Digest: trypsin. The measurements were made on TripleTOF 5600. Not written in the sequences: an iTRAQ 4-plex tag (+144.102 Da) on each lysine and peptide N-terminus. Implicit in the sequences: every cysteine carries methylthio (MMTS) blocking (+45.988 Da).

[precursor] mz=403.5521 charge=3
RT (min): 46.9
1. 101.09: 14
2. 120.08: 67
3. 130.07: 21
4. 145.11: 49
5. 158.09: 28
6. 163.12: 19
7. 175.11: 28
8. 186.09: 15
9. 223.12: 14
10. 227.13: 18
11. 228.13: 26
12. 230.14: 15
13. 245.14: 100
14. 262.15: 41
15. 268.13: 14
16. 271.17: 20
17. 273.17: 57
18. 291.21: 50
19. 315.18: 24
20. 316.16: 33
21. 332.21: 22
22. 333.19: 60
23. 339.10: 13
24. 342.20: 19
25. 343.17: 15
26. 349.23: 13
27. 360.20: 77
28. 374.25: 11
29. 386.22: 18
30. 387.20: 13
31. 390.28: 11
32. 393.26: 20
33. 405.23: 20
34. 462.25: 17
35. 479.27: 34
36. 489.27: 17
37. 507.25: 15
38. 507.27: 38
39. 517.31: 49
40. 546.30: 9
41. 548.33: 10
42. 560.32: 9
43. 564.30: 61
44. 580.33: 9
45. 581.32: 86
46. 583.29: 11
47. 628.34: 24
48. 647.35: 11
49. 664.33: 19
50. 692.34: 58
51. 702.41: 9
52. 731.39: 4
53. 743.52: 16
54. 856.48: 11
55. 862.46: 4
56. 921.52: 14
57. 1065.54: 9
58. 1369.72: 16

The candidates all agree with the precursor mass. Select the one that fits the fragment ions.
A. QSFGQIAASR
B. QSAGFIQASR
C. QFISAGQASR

A, sequence QSFGQIAASR. The matched b and y ions number 8 for A, 4 for B and 3 for C.

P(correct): 99%
Peak labels: 145.11 whole tag | 158.09 y1-NH3 | 262.15 y2 | 273.17 b1 | 315.18 y3-H2O | 316.16 y3-NH3 | 332.21 a2 | 333.19 y3 | 342.20 b2-H2O | 343.17 b2-NH3 | 360.20 b2 | 386.22 y4-H2O | 387.20 y4-NH3 | 479.27 a3 | 489.27 b3-H2O | 507.27 b3 | 517.31 y5 | 564.30 b4 | 628.34 y6-NH3 | 692.34 b5 | 702.41 y7